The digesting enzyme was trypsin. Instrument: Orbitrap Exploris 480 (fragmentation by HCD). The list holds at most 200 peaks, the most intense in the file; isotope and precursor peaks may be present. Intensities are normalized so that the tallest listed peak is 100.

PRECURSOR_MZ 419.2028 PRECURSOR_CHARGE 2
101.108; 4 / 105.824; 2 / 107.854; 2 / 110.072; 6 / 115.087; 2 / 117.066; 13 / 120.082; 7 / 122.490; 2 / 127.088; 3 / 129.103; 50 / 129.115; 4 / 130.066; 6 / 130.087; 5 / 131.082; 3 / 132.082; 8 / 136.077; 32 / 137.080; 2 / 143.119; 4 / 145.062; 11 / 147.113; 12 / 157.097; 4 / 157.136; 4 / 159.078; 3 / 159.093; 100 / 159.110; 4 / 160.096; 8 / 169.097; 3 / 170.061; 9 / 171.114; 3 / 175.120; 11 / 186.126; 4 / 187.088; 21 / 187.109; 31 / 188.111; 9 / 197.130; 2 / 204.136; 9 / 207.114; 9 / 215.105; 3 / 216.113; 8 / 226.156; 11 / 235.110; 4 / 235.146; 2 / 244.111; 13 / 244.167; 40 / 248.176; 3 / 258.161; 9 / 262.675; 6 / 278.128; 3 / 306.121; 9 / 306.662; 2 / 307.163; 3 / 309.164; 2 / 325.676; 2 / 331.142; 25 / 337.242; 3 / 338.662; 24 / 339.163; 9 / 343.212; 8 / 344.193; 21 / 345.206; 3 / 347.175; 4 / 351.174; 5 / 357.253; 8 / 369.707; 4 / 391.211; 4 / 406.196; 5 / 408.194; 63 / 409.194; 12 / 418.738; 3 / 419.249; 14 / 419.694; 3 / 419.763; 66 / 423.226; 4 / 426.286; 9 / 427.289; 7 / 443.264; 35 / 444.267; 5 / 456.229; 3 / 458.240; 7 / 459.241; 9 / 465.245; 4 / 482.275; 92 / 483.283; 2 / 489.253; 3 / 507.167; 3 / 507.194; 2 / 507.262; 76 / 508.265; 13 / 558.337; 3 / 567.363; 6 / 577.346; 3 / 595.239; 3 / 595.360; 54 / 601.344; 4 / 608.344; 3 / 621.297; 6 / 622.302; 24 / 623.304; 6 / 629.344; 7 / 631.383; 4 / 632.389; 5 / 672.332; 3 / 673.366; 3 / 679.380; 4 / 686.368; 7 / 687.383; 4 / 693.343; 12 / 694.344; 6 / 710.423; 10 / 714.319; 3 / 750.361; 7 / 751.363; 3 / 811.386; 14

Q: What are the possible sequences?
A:
1) SGWVGM(ox)GK [almost certain]

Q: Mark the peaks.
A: [(101.108, "immonium K"), (117.066, "a2"), (129.103, "y1-H2O"), (130.087, "y1-NH3"), (145.062, "b2"), (147.113, "y1"), (159.093, "immonium W"), (160.096, "immonium W 13C"), (186.126, "y2-H2O"), (187.109, "y2-NH3"), (188.111, "y2-NH3 13C"), (204.136, "y2"), (331.142, "b3"), (338.662, "y6-NH3²⁺"), (339.163, "y6-NH3²⁺ 13C"), (344.193, "y4-CH4SO"), (347.175, "y6²⁺"), (351.174, "y3"), (408.194, "y4"), (409.194, "y4 13C"), (443.264, "y5-CH4SO"), (444.267, "y5-CH4SO 13C"), (507.262, "y5"), (508.265, "y5 13C"), (629.344, "y6-CH4SO"), (686.368, "y7-CH4SO"), (693.343, "y6"), (694.344, "y6 13C"), (750.361, "y7"), (751.363, "y7 13C")]

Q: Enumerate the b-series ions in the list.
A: b2 and b3.